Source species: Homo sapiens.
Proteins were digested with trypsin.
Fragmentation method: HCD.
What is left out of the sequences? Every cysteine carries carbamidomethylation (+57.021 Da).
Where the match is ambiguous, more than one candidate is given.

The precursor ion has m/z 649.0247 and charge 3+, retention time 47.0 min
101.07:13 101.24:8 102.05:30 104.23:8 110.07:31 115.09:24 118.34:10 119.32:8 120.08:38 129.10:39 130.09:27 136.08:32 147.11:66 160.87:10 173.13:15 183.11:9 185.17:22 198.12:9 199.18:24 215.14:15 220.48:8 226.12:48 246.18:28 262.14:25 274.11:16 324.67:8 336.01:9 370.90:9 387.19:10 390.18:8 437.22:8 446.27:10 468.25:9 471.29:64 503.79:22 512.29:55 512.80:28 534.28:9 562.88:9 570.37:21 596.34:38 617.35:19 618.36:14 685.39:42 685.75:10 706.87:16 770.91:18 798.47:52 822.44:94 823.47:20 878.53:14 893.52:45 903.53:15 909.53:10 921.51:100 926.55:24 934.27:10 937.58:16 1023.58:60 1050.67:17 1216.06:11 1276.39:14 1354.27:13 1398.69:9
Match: KPIQEPEVPQIDVPNLK with an M+1 precursor (prob. 90%)
Formula: C88H146N22O27
Calculated monoisotopic mass: 1943.0728 Da
Explained intensity: 53%
Source protein: RalA-binding protein 1 (RALBP1, Q15311)
Protein positions: 171-187
Species: Homo sapiens
Fragment assignments:
- 101.07: imm Q
- 102.05: imm E
- 129.10: y1-H2O
- 130.09: y1-NH3
- 147.11: y1
- 198.12: PQ-CO internal
- 226.12: PQ internal
- 468.25: PIQE internal
- 471.29: y4
- 503.79: y9-NH3++
- 512.29: y9++
- 570.37: y5
- 596.34: b5
- 617.35: y11-H2O++
- 685.39: y6
- 798.47: y7
- 822.44: b7
- 921.51: b8
- 1023.58: y9